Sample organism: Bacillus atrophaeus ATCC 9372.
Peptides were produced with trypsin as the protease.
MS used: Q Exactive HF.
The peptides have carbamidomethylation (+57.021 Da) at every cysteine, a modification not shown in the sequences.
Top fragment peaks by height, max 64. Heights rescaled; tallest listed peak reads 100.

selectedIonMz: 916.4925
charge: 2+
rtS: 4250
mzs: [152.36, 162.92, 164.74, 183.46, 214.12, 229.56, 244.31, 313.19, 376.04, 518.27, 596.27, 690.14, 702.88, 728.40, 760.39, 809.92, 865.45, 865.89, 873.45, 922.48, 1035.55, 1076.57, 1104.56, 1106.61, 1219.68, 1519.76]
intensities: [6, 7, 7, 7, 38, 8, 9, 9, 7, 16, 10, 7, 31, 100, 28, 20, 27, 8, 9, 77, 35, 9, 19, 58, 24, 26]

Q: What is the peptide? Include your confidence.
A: VNVN(+0.98)GGAIALGHPIGASGAR - 99%

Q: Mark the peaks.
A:
ion	m/z
y6	518.27
y8	728.40
y9	865.45
y10	922.48
y11	1035.55
y12	1106.61
y13	1219.68
y16^2	702.88
y17	1519.76
y17^2	760.39
y18^2	809.92
b2	214.12
b3	313.19
b12	1104.56
b7-NH3	596.27